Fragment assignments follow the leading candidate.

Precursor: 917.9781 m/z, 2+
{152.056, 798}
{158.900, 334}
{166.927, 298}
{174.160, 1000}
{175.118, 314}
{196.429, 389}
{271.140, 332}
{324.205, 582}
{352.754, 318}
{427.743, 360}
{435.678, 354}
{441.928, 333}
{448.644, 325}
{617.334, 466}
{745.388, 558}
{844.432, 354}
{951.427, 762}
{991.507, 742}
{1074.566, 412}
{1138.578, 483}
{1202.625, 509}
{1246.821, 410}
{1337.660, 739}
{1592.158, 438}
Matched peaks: 175.118 -> y1; 617.334 -> y5; 745.388 -> y6; 1138.578 -> y9; 1337.660 -> y11; 991.507 -> b9; 1074.566 -> y9-CH4SO; 1202.625 -> y10-CH4SO
Proposed peptides:
* IVGDLAQFM(ox)VQNNLTR [probable, 90%]
Modified residues: oxidation on M9
Calculated monoisotopic mass: 1833.9407 Da
Intensity explained: 36%
Backbone bonds with an ion: 6 of 15
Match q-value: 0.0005
From protein: Pyruvate carboxylase 1 (pyc-1, O17732)
Stretches of unproven order: I1-L5, A6-Q7, F8-M9, N12-T15

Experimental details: Sample: Caenorhabditis elegans. Sample details: material: whole worm lysate, RNA bait pulldown; time: gravid adult; medium: NGM plates with E. coli HB101. The peptides come from proteins digested with trypsin. The measurements were made on Q Exactive. These are deconvoluted peaks, so an ion of higher charge, the precursor included, can appear at its 1+ m/z.